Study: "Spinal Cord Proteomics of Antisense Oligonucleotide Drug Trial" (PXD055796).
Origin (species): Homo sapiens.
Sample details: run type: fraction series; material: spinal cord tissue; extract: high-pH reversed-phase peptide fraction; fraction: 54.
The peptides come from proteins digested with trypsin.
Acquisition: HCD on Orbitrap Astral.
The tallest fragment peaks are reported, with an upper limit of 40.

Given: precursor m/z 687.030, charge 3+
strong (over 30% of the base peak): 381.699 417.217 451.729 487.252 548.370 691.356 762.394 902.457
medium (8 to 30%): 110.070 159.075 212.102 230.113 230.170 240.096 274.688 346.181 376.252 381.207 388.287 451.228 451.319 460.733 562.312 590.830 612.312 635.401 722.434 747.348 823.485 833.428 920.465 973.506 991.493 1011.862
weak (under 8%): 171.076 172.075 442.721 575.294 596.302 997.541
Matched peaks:
y1 +K(tmtpro) 451.319
y2 +P 548.370
y2(2+) 274.688
y3 +S 635.401
y4 +S 722.434
y5 +T 823.485
y7 +SS 997.541
b1 +(tmtpro)-A 376.252
b3 +EG 562.312
b4 +E 691.356
b5 +A 762.394
b6 +A 833.428
b7 +S 920.465
b8 +A 991.493
b7-H2O 902.457
internal-AS 159.075
internal-AAS-H2O 212.102
internal-AAS 230.113
Match: (tmtpro)-AEGEAASAASSTSSPK(tmtpro) (almost certain)
PTMs: a TMTpro tag on the N-terminus and a TMTpro tag on K16
Molecular formula: C73[13C]14H145N19[15N]4O33
Calculated monoisotopic mass: 2058.0726 Da
Explained intensity: 53%
Cleavages seen: 13 of 15
Source protein: Myristoylated alanine-rich C-kinase substrate (MARCKS, P29966)
Protein positions: 122-137
Organism: Homo sapiens
Precursor neutral mass: 2058.068 Da
Peptide ends: one end was not made by the enzyme
Order not shown by the fragments: E2-G3